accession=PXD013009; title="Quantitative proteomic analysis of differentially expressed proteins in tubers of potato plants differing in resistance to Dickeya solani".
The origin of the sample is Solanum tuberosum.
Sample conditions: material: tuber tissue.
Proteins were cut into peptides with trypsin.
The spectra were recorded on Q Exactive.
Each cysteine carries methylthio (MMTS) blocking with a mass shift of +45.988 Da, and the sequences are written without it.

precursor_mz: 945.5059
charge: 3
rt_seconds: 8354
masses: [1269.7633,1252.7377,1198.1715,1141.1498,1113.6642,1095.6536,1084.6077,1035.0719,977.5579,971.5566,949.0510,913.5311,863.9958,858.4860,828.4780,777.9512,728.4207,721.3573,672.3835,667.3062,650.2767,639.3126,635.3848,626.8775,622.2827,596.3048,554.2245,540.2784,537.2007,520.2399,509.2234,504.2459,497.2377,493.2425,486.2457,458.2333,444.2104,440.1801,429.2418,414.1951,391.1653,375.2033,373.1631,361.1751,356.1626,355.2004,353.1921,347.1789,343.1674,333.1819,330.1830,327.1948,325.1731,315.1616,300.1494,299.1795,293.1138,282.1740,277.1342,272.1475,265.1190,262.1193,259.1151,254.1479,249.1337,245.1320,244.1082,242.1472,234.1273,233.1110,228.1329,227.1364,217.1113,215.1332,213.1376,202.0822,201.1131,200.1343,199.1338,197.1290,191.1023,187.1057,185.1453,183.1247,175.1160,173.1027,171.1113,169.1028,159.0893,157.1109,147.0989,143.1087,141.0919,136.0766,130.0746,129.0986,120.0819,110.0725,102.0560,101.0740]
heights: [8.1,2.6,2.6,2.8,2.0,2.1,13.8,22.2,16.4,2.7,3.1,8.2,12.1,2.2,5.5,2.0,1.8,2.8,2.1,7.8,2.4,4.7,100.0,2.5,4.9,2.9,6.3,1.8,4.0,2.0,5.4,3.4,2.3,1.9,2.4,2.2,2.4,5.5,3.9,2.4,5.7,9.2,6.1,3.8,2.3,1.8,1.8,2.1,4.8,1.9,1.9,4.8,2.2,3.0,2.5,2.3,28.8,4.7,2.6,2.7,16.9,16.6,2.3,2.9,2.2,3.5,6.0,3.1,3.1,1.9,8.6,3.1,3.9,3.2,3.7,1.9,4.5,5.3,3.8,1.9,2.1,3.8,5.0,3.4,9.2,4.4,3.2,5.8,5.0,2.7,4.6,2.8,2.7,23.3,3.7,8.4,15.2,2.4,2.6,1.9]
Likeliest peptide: YEFNLVDGAVATVADPALLSVSVATRR (0.99)
PTMs: none | Formula: C126H204N34O40 | Precursor error: -0.5 ppm | Share of listed intensity explained: 64% | Bonds covered: 14 of 26
Peak identities: 635.3848 = y12++, 293.1138 = b2, 136.0766 = imm(Y), 1035.0719 = y21++, 265.1190 = a2, 262.1193 = internal-FN, 977.5579 = y20++, 120.0819 = imm(F), 1084.6077 = y22++, 863.9958 = y17++, 375.2033 = internal-FNL, 175.1160 = y1, 228.1329 = internal-NL, 913.5311 = y18++, 1269.7633 = y12, 667.3062 = b5, 554.2245 = b4, 828.4780 = y16++, 440.1801 = b3, 639.3126 = a5, 537.2007 = b4-NH3, 504.2459 = internal-EFNL, 171.1113 = internal-AV, 949.0510 = y19++, 1141.1498 = y23++, 971.5566 = y9-NH3, 1198.1715 = y24++, 102.0560 = imm(E), 1252.7377 = y12-NH3, 626.8775 = y12-NH3++, 650.2767 = b5-NH3, 858.4860 = y8-NH3, 672.3835 = y6-NH3, 777.9512 = y15++, 728.4207 = y14++